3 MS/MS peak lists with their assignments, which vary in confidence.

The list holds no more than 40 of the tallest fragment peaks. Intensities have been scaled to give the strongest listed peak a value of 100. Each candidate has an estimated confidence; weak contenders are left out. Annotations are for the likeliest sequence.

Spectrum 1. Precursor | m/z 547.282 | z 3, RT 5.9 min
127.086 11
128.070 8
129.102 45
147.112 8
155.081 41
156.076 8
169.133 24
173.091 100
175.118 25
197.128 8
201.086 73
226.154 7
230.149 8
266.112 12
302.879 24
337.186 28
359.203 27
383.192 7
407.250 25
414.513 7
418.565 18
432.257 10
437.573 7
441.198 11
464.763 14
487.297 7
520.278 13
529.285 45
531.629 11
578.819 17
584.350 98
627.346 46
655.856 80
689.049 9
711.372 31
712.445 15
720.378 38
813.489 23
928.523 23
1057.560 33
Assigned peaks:
- 175.12: y1
- 359.20: y3
- 487.30: y4
- 584.35: y5
- 712.45: y6
- 813.49: y7
- 407.25: y7++
- 928.52: y8
- 464.76: y8++
- 1057.56: y9
- 529.29: y9++
- 578.82: y10++
- 627.35: y11++
- 655.86: y12++
- 437.57: y12+++
- 720.38: y13++
- 201.09: b2
- 520.28: y9-H2O++
- 711.37: y13-H2O++
- 173.09: a2
- 127.09: GP-CO internal
- 155.08: GP internal
- 169.13: PV-CO internal
- 197.13: PV internal
- 226.15: KP internal
- 230.15: TK internal
- 383.19: EGPV internal
- 441.20: PVED internal
Peptide candidates:
* AEEGPVEDTKPKPSR	firm

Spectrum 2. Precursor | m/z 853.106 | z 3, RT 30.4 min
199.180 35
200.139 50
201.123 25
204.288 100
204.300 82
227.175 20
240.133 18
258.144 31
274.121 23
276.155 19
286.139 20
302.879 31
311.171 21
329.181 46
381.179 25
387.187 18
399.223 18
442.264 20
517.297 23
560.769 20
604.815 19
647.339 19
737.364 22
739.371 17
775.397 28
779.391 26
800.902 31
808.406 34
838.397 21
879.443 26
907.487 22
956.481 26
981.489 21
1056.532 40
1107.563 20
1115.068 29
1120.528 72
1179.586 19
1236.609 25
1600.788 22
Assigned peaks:
- 276.16: y2
- 517.30: y4
- 779.39: y6
- 907.49: y7
- 1107.56: y9
- 1236.61: y10
- 1600.79: y13
- 800.90: y13++
- 1115.07: y18++
- 1179.59: y19++
- 200.14: b2
- 329.18: b3
- 442.26: b4
- 258.14: y2-H2O
- 387.19: y3-NH3
- 956.48: y16-H2O++
- 311.17: b3-H2O
- 739.37: b6-H2O
- 201.12: SI internal
Peptide candidates:
* AKELWQ[Deamidated]SIHNLEAEKFDLQEK	tentative
* AKELWQSIHNLEAEKFDLQEK as its M+1 isotope	tentative
Either deamidation, or the instrument picked a heavier isotope.

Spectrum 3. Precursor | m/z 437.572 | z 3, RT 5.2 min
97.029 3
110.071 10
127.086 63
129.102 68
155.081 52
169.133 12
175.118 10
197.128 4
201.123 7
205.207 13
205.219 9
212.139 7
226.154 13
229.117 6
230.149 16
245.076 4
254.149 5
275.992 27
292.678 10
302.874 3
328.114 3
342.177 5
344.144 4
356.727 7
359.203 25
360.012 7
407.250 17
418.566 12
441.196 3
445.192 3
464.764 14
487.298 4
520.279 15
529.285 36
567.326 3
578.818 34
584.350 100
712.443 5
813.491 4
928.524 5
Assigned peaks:
- 175.12: y1
- 359.20: y3
- 487.30: y4
- 584.35: y5
- 292.68: y5++
- 712.44: y6
- 356.73: y6++
- 813.49: y7
- 407.25: y7++
- 928.52: y8
- 464.76: y8++
- 529.29: y9++
- 578.82: y10++
- 418.57: y11+++
- 155.08: b2
- 254.15: b3
- 342.18: y3-NH3
- 567.33: y5-NH3
- 520.28: y9-H2O++
- 127.09: a2
- 226.15: a3
- 169.13: PV-CO internal
- 197.13: PV internal
- 201.12: VE-CO internal
- 212.14: TK-H2O internal
- 229.12: VE internal
- 230.15: TK internal
- 245.08: ED internal
- 344.14: VED internal
- 441.20: PVED internal
- 445.19: VEDT internal
Peptide candidates:
* GPVEDTKPKPSR	firm

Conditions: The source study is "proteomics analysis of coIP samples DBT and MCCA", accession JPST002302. The sample derives from Mus musculus. The proteins had been digested by trypsin. Fragmentation was carried out by HCD, with Q Exactive as the instrument.